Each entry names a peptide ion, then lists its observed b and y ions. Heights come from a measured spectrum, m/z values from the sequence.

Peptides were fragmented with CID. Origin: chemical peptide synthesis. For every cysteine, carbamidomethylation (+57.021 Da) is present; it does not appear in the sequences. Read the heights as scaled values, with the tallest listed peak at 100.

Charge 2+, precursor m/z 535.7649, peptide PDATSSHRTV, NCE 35
213.087|16 "b2"
219.134|4 "y2"
284.124|11 "b3"
300.167|2 "y5++"
343.683|7 "y6++"
375.235|26 "y3"
385.172|10 "b4"
394.206|2 "y7++"
426.702|24 "b8++"
429.725|100 "y8++"
472.204|13 "b5"
477.225|42 "b9++"
487.239|45 "y9++"
512.294|40 "y4"
559.236|3 "b6"
599.326|30 "y5"
686.358|36 "y6"
696.295|11 "b7"
787.406|20 "y7"
852.396|3 "b8"
858.443|29 "y8"
973.470|4 "y9"

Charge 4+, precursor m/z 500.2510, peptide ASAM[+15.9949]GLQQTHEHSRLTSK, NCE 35
147.113|1 "y1"
159.076|3 "b2"
202.131|1 "y5+++"
230.114|1 "b3"
231.141|1 "y6+++"
234.145|1 "y2"
335.193|1 "y3"
346.208|1 "y6++"
365.528|1 "y9+++"
377.149|3 "b4"
399.211|2 "y10+++"
414.738|2 "y7++"
434.170|1 "b5"
436.531|4 "b12+++"
441.897|2 "y11+++"
448.277|1 "y4"
479.259|4 "y8++"
484.583|10 "y12+++"
517.576|1 "b14+++"
522.278|4 "y13+++"
541.285|44 "y14+++"
547.789|4 "y9++"
585.764|1 "b11++"
588.953|1 "b16+++"
590.297|43 "y15+++"
598.313|3 "y10++"
604.378|1 "y5"
613.976|100 "y16+++"
617.964|3 "b17+++"
642.987|8 "y17+++"
654.294|1 "b12++"
662.342|4 "y11++"
675.313|1 "b7"
691.410|1 "y6"
726.371|4 "y12++"
803.372|1 "b8"
811.424|7 "y14++"
828.469|1 "y7"
832.402|1 "b15++"
882.926|1 "b16++"
926.442|1 "b17++"
1041.478|1 "b10"

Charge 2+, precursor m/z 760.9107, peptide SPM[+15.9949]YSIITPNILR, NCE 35
288.203|3 "y2"
332.127|3 "b3"
357.219|1 "y6++"
401.287|1 "y3"
470.303|1 "y8++"
495.191|13 "b4"
515.330|2 "y4"
582.223|11 "b5"
595.351|1 "y10++"
612.383|67 "y5"
668.868|6 "y11++"
695.307|17 "b6"
713.430|93 "y6"
717.395|8 "y12++"
808.391|26 "b7"
826.515|100 "y7"
909.439|18 "b8"
939.599|39 "y8"
1006.491|1 "b9"
1026.631|41 "y9"
1120.534|1 "b10"
1189.694|17 "y10"
1233.618|4 "b11"
1336.729|3 "y11"
1346.702|2 "b12"
1433.782|1 "y12"

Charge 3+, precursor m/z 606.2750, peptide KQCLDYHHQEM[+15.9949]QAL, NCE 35
203.139|6 "y2"
209.099|1 "b3++"
257.161|1 "b2"
323.155|1 "b5++"
331.198|1 "y3"
417.191|1 "b3"
436.700|1 "y7++"
473.216|3 "b7++"
478.233|4 "y4"
530.276|17 "b4"
541.745|35 "b8++"
586.761|49 "y9++"
644.275|1 "y10++"
645.302|34 "b5"
670.296|14 "b10++"
700.817|1 "y11++"
735.334|5 "y6"
743.814|33 "b11++"
780.832|4 "y12++"
807.843|100 "b12++"
808.366|100 "b6"
843.362|69 "b13++"
844.861|56 "y13++"
872.393|2 "y7"
945.425|1 "b7"
1009.452|1 "y8"
1082.484|2 "b8"
1172.515|1 "y9"
1210.542|1 "b9"

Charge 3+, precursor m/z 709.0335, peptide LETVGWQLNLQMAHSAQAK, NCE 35
209.126|1 "y4++"
243.134|7 "b2"
344.182|5 "b3"
346.208|1 "y3"
356.690|1 "y7++"
417.246|1 "y4"
422.211|1 "y8++"
443.250|3 "b4"
486.240|1 "y9++"
500.271|2 "b5"
504.278|1 "y5"
542.782|2 "y10++"
599.803|7 "y11++"
641.337|3 "y6"
656.346|10 "y12++"
686.351|2 "b6"
712.374|2 "y7"
720.375|14 "y13++"
811.411|1 "b14++"
814.409|8 "b7"
841.925|100 "y15++"
843.414|26 "y8"
854.927|1 "b15++"
891.459|29 "y16++"
927.493|1 "b8"
941.983|92 "y17++"
954.475|1 "b17++"
971.473|1 "y9"
989.994|1 "b18++"
1006.505|6 "y18++"
1041.536|1 "b9"
1084.557|1 "y10"
1154.620|1 "b10"
1198.600|1 "y11"
1282.679|1 "b11"
1311.684|1 "y12"
1484.757|1 "b13"

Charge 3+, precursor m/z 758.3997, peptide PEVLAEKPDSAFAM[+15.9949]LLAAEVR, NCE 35
227.103|5 "b2"
273.156|1 "y5++"
274.187|10 "y2"
326.171|12 "b3"
329.698|1 "y6++"
384.219|1 "b7++"
386.240|1 "y7++"
403.230|20 "y3"
439.255|12 "b4"
459.758|6 "y8++"
474.267|56 "y4"
490.258|2 "b9++"
495.276|6 "y9++"
510.292|10 "b5"
533.774|1 "b10++"
545.304|100 "y5"
568.810|7 "y10++"
569.293|7 "b11++"
604.329|1 "y11++"
639.335|41 "b6"
642.827|4 "b12++"
658.388|75 "y6"
678.346|7 "b13++"
705.358|2 "y13++"
767.430|19 "b7"
771.472|33 "y7"
808.405|60 "b15++"
817.932|8 "y15++"
864.948|30 "b16++"
882.453|16 "y16++"
900.466|35 "b17++"
917.972|16 "y17++"
918.508|43 "y8"
935.985|21 "b18++"
979.509|5 "b9"
989.545|12 "y9"
1024.048|29 "y19++"
1050.040|11 "b20++"
1066.542|3 "b10"
1088.570|4 "y20++"
1136.613|4 "y10"
1137.579|11 "b11"
1207.650|1 "y11"
1284.647|8 "b12"
1294.682|1 "y12"
1355.684|5 "b13"
1409.709|1 "y13"
1502.720|1 "b14"
1506.762|1 "y14"
1615.804|1 "b15"